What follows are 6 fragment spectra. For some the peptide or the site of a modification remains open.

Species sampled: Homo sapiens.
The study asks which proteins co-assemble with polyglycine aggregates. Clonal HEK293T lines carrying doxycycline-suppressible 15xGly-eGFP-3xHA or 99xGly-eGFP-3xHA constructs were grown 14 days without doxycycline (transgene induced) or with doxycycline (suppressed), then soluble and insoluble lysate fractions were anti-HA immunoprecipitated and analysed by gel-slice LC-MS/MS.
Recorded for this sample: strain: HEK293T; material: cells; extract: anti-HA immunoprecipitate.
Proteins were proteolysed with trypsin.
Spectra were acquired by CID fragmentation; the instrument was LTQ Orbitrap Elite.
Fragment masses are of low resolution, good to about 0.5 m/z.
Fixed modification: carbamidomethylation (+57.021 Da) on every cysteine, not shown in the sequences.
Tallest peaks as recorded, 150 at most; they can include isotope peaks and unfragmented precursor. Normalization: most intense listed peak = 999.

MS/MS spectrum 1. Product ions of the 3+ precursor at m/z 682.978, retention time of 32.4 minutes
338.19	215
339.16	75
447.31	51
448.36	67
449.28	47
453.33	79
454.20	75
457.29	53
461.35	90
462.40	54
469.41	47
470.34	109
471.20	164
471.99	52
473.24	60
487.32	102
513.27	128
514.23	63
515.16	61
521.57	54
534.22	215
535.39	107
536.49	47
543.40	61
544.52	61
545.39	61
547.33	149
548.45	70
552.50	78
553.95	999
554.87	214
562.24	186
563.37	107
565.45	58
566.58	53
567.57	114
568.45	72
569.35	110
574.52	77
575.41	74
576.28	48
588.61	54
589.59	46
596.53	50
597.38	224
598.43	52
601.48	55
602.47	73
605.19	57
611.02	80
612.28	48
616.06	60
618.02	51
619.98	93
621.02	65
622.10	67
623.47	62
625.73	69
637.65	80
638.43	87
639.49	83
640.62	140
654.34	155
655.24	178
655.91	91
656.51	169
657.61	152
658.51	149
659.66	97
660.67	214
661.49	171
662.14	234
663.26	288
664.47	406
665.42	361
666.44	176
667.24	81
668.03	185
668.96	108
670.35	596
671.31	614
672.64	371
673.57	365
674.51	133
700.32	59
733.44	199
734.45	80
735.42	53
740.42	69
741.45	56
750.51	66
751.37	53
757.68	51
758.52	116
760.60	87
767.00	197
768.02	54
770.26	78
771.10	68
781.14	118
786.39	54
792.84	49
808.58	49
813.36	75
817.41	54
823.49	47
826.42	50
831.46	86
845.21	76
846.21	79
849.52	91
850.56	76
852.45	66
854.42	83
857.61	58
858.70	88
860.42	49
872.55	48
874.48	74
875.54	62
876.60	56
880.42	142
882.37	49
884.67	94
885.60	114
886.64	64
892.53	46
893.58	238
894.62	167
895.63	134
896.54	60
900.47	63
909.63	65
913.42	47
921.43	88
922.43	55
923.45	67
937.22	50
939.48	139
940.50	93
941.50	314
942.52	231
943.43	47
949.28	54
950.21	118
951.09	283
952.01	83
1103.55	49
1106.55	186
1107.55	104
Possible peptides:
* [Formyl]-DNTRPGANSPEM[Oxidation]WSEAIK [45%]
* DNT[Formyl]RPGANSPEM[Oxidation]WSEAIK [35%]
Interpreted peaks for the leading candidate:
- y5, 547.33
- y6, 733.44
- y7, 880.42
- y9, 1106.55
- y9(2+), 553.95
- y11(2+), 654.34
- y14(2+), 767.00
- b5, 612.28
- b7, 740.42
- b8, 854.42
- b9, 941.50
- b9(2+), 471.20
- b17(2+), 951.09
- y10(2+) or y16(3+), 597.38
- y5 iso1, 548.45
- y6 iso1, 734.45
- b9 iso1, 942.52
- y9 iso1, 1107.55

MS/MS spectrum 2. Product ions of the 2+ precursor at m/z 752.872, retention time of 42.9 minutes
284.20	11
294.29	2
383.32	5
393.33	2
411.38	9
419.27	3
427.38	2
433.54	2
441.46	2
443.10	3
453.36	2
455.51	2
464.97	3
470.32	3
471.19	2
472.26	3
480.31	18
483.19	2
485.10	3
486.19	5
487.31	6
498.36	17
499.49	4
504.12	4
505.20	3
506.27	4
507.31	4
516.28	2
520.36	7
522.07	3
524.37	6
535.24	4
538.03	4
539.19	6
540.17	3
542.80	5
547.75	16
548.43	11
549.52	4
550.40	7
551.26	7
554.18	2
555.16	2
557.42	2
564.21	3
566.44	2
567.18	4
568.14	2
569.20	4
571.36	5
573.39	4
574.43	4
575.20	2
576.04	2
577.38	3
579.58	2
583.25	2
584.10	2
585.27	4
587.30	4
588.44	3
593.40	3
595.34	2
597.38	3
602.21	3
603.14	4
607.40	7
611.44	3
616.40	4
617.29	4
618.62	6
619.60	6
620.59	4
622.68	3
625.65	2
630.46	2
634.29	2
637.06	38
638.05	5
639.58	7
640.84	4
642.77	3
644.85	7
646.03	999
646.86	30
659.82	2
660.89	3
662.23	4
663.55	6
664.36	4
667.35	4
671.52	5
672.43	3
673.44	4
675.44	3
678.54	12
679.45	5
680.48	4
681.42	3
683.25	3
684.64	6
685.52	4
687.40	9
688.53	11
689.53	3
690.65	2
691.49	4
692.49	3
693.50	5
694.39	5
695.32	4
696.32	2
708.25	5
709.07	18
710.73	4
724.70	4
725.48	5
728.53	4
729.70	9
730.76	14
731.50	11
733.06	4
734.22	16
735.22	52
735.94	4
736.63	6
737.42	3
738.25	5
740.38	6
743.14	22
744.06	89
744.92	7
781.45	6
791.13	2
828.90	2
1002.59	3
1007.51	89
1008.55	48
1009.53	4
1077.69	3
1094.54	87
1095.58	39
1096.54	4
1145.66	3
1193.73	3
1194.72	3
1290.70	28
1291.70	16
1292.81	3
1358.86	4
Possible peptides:
* LTPVSPESSSTEE[Methyl]K [10%]
* LTPVSPESSSTE[Methyl]EK [10%]
* LTPVSPE[Methyl]SSSTEEK [10%]
Interpreted peaks for the leading candidate:
- y9, 1007.51
- y10, 1094.54
- y12, 1290.70
- y12(2+), 646.03
- y12-H2O(2+), 637.06
- precursor-H2O(2+), 744.06
- y9 iso1, 1008.55
- y10 iso1, 1095.58
- y12 iso1, 1291.70

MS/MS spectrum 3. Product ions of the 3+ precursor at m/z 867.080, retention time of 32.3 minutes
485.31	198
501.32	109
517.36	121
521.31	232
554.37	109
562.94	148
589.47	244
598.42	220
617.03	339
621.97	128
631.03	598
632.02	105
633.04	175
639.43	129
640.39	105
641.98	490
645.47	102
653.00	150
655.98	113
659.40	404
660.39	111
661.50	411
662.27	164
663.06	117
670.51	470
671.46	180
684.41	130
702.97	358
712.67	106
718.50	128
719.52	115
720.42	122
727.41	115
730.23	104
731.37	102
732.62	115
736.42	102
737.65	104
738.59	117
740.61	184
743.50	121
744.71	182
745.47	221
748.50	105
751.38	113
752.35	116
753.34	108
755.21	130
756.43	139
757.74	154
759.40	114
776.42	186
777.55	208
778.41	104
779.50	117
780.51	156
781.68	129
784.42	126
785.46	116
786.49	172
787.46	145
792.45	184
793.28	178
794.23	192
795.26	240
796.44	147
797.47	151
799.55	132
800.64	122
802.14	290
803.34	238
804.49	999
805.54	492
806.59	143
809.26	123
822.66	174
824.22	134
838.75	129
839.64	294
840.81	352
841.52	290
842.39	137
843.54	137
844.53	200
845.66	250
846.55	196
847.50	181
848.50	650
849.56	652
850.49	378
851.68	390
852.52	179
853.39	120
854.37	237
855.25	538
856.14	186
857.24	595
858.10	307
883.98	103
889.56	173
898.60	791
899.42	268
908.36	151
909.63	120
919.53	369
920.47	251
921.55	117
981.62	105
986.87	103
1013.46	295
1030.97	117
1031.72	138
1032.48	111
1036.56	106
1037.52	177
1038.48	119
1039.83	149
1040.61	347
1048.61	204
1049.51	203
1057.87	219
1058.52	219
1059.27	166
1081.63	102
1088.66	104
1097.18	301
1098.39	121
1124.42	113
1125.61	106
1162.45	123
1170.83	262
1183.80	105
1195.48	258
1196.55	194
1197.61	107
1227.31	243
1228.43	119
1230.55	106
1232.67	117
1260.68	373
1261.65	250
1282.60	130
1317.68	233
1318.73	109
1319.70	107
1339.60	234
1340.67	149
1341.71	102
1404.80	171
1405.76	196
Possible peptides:
* AGEARPGPTAESASGPS[Formyl]EDPSVNFLK [85%]
Molecular formula: C110H171N31O42
Residues whose order the peaks leave open: A1-R5, P6-G7, T9-A10, P16-S17, P20-V22, F24-K26
Interpreted peaks:
- y4, 521.31
- y7, 804.49
- y8, 919.53
- y9, 1048.61
- y11, 1260.68
- y11(2+), 631.03
- y12, 1317.68
- y12(2+), 659.40
- y13, 1404.80
- y13(2+), 702.97
- y14(2+), 738.59
- b5, 485.31
- b7, 639.43
- b8, 736.42
- b10, 908.36
- b11, 1037.52
- b12, 1124.42
- b13, 1195.48
- b13(2+), 598.42
- b14, 1282.60
- b14(2+), 641.98
- b15, 1339.60
- b15(2+), 670.51
- b17(2+), 776.42
- b18(2+), 840.81
- b19(2+), 898.60
- b23(2+), 1097.18
- b15-H2O(2+), 661.50
- b25(2+) or y24-H2O(2+), 1227.31
- y7 iso1, 805.54
- y8 iso1, 920.47
- b11 iso1, 1038.48
- b13 iso1, 1196.55
- y11 iso1, 1261.65
- y12 iso1, 1318.73
- b15 iso1, 1340.67

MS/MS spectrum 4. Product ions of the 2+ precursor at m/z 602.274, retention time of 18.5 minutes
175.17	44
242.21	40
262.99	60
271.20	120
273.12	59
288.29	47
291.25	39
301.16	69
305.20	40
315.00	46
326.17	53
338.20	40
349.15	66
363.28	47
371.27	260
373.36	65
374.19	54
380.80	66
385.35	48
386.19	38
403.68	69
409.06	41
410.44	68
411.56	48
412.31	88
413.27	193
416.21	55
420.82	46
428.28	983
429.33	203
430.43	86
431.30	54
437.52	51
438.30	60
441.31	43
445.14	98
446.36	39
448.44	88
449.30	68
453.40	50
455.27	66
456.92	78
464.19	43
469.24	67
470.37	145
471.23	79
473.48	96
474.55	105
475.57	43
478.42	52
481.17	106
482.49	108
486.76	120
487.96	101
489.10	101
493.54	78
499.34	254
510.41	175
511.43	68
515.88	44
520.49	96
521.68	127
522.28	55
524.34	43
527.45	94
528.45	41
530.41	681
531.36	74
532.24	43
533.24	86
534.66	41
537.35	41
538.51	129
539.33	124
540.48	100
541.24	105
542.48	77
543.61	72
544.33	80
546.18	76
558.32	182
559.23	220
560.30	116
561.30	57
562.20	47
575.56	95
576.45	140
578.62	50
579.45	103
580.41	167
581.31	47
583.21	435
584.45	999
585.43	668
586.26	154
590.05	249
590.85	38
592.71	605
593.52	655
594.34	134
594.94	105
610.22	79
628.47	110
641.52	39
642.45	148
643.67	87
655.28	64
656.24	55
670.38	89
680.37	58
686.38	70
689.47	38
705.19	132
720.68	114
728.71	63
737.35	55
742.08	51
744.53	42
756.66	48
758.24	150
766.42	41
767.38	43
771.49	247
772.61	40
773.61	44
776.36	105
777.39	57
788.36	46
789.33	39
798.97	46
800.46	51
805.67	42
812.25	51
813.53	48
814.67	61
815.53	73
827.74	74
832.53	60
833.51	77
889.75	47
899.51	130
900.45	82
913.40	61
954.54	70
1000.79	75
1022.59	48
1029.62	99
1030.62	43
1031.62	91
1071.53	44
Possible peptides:
* GSCQE[Methyl]EAGPVR [85%]
* GSCQEE[Methyl]AGPVR [5%]
Molecular formula: C47H78N16O19S
Residues whose order the peaks leave open: G1-S2, P9-V10
Interpreted peaks for the leading candidate:
- y1, 175.17
- y3, 371.27
- y4, 428.28
- y5, 499.34
- y6, 628.47
- y7, 771.49
- y8, 899.51
- y9(2+), 530.41
- b3, 305.20
- b7, 776.36
- b4-NH3, 416.21
- b5-H2O, 558.32
- b5-NH3, 559.23
- b7-H2O, 758.24
- b9-NH3, 913.40
- precursor-H2O(2+), 593.52
- y4 iso1, 429.33
- y7 iso1, 772.61
- b7 iso1, 777.39
- y8 iso1, 900.45

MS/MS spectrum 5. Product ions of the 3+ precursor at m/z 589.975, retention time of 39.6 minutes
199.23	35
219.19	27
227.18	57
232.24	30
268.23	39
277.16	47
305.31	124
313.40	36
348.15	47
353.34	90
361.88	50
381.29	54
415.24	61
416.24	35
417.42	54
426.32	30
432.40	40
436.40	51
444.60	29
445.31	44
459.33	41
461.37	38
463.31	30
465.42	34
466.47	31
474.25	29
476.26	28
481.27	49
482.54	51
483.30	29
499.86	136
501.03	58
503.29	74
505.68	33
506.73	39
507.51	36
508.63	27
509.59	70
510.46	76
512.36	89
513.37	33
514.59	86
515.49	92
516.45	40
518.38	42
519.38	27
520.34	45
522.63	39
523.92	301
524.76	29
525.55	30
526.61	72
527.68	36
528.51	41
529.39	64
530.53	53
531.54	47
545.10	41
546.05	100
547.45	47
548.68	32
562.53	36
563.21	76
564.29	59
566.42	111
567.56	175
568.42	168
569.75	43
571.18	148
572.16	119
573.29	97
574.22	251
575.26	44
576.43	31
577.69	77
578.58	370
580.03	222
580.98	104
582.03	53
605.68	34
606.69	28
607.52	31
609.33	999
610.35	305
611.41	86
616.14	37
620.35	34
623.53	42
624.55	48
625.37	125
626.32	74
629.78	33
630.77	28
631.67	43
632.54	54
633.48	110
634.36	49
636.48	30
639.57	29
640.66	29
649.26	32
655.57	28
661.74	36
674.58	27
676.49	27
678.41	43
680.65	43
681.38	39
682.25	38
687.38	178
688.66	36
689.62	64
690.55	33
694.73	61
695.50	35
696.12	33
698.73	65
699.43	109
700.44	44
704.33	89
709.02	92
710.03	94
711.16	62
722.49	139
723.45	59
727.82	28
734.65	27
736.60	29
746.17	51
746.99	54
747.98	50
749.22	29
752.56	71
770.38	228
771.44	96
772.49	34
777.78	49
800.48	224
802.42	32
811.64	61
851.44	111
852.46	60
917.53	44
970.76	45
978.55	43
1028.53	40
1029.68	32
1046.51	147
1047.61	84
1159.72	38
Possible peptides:
* N[Deamidated]GKDLGLAFEIPPHMK [95%]
Molecular formula: C80H126N20O23S
Residues whose order the peaks leave open: N1-L7, H14-K16
Interpreted peaks:
- y3, 415.24
- y4, 512.36
- y5, 609.33
- y5(2+), 305.31
- y6, 722.49
- y7, 851.44
- y8(2+), 499.86
- b7, 699.43
- b8, 770.38
- b9, 917.53
- b10, 1046.51
- b10(2+), 523.92
- y6-H2O, 704.33
- y4 iso1, 513.37
- y5 iso1, 610.35
- b7 iso1, 700.44
- y6 iso1, 723.45
- b8 iso1, 771.44
- y7 iso1, 852.46
- b10 iso1, 1047.61

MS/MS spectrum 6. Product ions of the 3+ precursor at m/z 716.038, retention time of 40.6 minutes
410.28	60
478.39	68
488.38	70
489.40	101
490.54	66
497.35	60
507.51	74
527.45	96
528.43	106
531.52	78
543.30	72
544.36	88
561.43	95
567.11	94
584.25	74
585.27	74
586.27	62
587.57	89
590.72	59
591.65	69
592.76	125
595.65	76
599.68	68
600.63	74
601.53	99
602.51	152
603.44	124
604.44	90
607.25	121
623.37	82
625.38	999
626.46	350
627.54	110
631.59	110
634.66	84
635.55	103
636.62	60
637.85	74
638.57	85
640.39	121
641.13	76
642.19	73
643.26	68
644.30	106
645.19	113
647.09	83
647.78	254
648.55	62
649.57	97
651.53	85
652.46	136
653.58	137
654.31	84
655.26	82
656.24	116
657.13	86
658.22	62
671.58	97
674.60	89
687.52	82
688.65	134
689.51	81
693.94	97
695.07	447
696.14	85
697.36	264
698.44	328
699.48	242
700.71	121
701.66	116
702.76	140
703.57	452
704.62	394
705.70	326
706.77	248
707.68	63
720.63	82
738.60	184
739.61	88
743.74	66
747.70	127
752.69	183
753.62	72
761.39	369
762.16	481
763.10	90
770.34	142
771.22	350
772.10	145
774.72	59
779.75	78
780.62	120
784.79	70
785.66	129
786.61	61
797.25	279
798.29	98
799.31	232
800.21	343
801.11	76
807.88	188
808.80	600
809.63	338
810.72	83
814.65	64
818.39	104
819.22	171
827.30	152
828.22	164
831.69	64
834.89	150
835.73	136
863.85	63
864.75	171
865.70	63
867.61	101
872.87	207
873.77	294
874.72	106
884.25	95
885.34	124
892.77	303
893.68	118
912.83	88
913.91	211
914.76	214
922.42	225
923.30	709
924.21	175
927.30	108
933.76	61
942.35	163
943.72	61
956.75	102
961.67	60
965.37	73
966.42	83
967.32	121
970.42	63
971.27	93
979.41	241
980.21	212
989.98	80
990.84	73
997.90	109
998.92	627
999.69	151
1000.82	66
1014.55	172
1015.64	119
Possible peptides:
* FSKN[Deamidated]GKDLGLAFEIPPHM[Oxidation]K [90%]
Molecular formula: C98H152N24O28S
Residues whose order the peaks leave open: F1-S2, N4-L10, E13-I14, P15-K19
Interpreted peaks:
- y5, 625.38
- y8, 1014.55
- y9(2+), 543.30
- y16(2+), 892.77
- y17(2+), 956.75
- b12(2+), 640.39
- b14(2+), 761.39
- y5 iso1, 626.46
- y8 iso1, 1015.64